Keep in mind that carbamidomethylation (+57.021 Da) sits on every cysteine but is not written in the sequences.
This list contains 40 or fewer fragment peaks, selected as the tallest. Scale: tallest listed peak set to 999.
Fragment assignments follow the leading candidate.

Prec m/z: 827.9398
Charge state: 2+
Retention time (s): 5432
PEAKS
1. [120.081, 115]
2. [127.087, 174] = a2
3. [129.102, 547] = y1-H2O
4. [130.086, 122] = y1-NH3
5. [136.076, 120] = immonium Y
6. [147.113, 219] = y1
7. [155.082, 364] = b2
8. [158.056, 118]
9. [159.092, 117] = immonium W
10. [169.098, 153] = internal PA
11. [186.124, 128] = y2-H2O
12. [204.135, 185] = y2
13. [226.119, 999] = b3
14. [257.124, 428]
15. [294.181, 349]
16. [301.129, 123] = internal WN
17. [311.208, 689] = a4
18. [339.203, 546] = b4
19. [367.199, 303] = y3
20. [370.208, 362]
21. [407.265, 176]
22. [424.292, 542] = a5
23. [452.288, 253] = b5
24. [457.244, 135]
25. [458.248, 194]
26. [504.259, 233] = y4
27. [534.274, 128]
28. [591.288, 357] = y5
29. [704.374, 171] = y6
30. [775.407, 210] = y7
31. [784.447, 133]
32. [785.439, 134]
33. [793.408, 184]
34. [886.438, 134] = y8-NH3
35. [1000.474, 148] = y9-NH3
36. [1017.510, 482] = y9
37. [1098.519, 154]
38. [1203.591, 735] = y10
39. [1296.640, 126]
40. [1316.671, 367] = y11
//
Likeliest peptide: GPALLWNQALSHYGK
Conf.: 0.99
Molecular formula: C77H115N21O20
Calculated monoisotopic mass: 1653.8627 Da
Mass error: +1.4 ppm
Bond coverage: 12 of 14
Source protein: ATP synthase YMF19-like N-terminal domain-containing protein (NEMVEDRAFT_v1g201160, A7RRS9)
Protein positions: 62-76
Species: Nematostella vectensis
Order not fixed by the main ion series: G1-P2, N7-Q8

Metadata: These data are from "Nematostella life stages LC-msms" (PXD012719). Material from Nematostella vectensis was analysed. The peptides come from proteins digested with trypsin. Mass spectrometer Q Exactive, fragmentation HCD.